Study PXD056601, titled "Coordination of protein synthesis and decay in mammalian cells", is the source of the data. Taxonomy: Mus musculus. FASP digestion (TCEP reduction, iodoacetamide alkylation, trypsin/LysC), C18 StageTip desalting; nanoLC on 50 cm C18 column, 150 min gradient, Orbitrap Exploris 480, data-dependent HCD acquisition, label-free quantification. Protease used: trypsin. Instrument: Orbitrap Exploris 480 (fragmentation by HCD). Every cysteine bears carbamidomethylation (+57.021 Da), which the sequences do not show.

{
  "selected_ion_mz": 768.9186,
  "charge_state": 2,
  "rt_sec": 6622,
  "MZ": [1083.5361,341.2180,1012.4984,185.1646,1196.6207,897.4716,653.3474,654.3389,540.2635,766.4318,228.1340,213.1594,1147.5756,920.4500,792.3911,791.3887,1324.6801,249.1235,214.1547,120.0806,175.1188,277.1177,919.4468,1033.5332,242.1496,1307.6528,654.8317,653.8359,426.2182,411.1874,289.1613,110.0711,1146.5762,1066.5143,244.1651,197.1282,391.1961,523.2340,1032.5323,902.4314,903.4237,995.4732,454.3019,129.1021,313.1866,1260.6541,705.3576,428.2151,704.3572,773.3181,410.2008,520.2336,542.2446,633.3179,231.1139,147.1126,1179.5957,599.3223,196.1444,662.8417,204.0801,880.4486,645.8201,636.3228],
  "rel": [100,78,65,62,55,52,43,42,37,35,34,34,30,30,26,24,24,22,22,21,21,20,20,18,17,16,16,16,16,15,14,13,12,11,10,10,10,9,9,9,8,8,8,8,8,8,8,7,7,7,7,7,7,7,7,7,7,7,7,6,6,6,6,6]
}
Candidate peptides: {"LVQLADMLLNHNR": 0.99}
Mods: none
Molecular formula: C66H113N21O19S
Error: -1.0 ppm
Share of listed intensity explained: 64%
Bonds covered: 11 of 12
Order not fixed by the main ion series: L1-V2
Identified fragments:
ion	m/z
immonium H	110.0711
y1	175.1188
a2	185.1646
b2	213.1594
internal-QL-CO	214.1547
internal-VQ	228.1340
internal-QL	242.1496
y2	289.1613
internal-QLA	313.1866
b3	341.2180
y3	426.2182
internal-QLAD	428.2151
b4	454.3019
y4-NH3	523.2340
y4	540.2635
y5-NH3	636.3228
y5	653.3474
y11-H2O^2	653.8359
y11^2	662.8417
y6	766.4318
y7-NH3	880.4486
y7	897.4716
y8-NH3	995.4732
y8	1012.4984
y9-NH3	1066.5143
y9	1083.5361
y10-NH3	1179.5957
y10	1196.6207
y11-NH3	1307.6528
y11	1324.6801